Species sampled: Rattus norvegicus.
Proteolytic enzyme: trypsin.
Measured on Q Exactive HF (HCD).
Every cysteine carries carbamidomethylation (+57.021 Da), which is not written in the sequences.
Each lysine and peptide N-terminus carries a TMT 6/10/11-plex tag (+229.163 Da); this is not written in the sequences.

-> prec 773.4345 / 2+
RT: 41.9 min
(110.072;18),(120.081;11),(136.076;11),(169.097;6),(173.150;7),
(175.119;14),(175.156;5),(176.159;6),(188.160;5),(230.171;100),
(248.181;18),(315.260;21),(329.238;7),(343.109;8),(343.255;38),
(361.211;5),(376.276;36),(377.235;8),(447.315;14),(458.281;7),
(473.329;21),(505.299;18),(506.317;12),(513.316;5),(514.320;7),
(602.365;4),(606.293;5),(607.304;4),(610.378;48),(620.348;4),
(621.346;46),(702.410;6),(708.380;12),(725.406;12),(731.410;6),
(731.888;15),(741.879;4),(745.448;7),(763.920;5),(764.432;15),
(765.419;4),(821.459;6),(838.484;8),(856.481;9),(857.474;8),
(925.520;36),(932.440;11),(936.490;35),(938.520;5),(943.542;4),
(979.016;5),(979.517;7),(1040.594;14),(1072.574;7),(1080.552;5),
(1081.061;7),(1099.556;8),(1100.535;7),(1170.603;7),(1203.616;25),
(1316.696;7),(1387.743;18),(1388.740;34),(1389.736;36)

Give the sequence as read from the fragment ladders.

Precursor m/z 773.4345, charge 2+, neutral mass 1544.854 Da.

y ladder (C-terminus first), start = water + proton (19.018):
y1 376.276: +357.258 = K(+229.16)
y2 447.315: +71.039 = A
y3 610.378: +163.063 = Y
y4 725.406: +115.028 = D
y5 838.484: +113.078 = L/I
y6 925.520: +87.036 = S
y8 1203.616: +278.096 = possibly D + Y, or F + M
The gap from the last y ion to the whole peptide (MH+) is 342.25, which corresponds to L/I with the terminal +229.16

Series: b; read from: N-terminus; start: a proton (1.007):
b1 343.255: +342.248 = L/I with the terminal +229.16
b2 506.317: +163.062 = Y
b3 621.346: +115.029 = D
b4 708.380: +87.034 = S
b5 821.459: +113.079 = L/I
b6 936.490: +115.031 = D
b7 1099.556: +163.066 = Y
b8 1170.603: +71.047 = A
Delta mass, final b ion to full peptide (MH+ minus water): 357.25 = K(+229.16)

The peptide assignment is IYDSLDYAK, for which the calculated mass is 1544.849 Da. The mass differences alone cannot distinguish L from I.

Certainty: 99%
Peaks accounted for:
- y1 +K, 376.28
- y2 +A, 447.32
- y3 +Y, 610.38
- y4 +D, 725.41
- y5 +L, 838.48
- y6 +S, 925.52
- y8 +YD, 1203.62
- b1 +I, 343.26
- b2 +Y, 506.32
- b3 +D, 621.35
- b4 +S, 708.38
- b5 +L, 821.46
- b6 +D, 936.49
- b7 +Y, 1099.56
- b8 +A, 1170.60
- a1, 315.26
- precursor-18(2+), 764.43
- Imm-Y, 136.08
- cleaved tag, 230.17